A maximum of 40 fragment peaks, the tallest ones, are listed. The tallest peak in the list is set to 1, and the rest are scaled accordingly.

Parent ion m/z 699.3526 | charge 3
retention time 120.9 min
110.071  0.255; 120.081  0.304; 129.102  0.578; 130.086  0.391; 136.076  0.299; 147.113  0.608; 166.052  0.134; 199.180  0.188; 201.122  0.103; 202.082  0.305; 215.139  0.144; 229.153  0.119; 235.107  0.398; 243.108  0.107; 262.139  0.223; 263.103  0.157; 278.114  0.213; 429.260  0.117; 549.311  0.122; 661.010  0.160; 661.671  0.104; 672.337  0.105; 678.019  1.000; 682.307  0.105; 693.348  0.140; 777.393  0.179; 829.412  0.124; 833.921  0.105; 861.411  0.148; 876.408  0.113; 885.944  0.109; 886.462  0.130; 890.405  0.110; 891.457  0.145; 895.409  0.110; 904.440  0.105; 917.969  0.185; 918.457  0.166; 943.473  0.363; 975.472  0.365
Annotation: 120.081 imm F, 129.102 y1-H2O, 130.086 y1-NH3, 147.113 y1, 235.107 a2, 262.139 y2, 263.103 b2, 429.260 y7++, 661.010 y17+++, 678.019 p-CH4SO+++, 693.348 p-H2O+++, 861.411 b15++, 876.408 b8, 917.969 b16++, 975.472 b17++
Top hit: DFASRGIEM(+15.99)SEVRLNLDK (0.90)
Mods: oxidation on M9; Molecular formula: C88H146N26O31S; Monoisotopic mass: 2095.0368 Da; Precursor neutral mass: 2095.036 Da

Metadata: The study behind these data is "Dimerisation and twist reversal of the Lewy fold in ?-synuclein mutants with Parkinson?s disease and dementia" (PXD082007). Organism: Homo sapiens. The sample was digested using trypsin. Dissociation method: HCD.